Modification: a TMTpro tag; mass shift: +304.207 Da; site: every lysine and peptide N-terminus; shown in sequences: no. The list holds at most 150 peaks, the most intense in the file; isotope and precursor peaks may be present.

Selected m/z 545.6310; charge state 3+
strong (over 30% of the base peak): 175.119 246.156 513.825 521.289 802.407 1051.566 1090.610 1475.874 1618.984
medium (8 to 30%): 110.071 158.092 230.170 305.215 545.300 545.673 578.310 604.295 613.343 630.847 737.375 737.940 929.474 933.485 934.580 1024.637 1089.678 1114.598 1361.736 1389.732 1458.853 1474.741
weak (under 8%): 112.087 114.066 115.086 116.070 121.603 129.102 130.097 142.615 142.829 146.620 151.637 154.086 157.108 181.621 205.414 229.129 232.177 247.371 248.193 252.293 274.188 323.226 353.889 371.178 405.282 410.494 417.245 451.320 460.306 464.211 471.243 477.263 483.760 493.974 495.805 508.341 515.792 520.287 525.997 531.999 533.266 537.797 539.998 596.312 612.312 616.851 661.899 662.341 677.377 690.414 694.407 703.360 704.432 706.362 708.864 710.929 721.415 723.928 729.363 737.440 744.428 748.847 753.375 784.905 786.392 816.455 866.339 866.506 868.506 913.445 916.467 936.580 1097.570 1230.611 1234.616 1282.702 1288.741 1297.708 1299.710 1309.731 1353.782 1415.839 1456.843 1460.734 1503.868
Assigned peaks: 175.119 y1 +R, 246.156 y2 +A, 533.266 y5 +ASE, 802.407 y8 +PTA, 1114.598 y11 +GVR, 521.289 b2 +SE, 578.310 b3 +G, 677.377 b4 +V, 417.245 b5++ +R, 630.847 b10++, 1389.732 b11 +E, 157.108 y1-H2O, 158.092 y1-NH3, 229.129 y2-NH3, 471.243 y9-NH3++, 520.287 y10-H2O++, 1097.570 y11-NH3, 816.455 b5-NH3, 1361.736 a11, 112.087 imm R-NH3, 305.215 whole tag
Candidate: SEGVRPTAASEAR
Assignment confidence: 0.99
PTMs: only the fixed ones; Theoretical neutral mass: 1633.8708 Da; Error: +0.2 ppm; Backbone bonds with an ion: 8 of 12; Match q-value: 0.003; Neutral mass: 1633.871 Da; Residues whose order the peaks leave open: S1-E2, P6-A8, A9-S10

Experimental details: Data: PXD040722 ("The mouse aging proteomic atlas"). The sample was obtained from Mus musculus. Sample details: strain: C57BL/6J; genotype: wild type; mixed in run: ages 6, 15, 24 and 30 months. The protease used was trypsin. Acquisition was done on Orbitrap Fusion Lumos.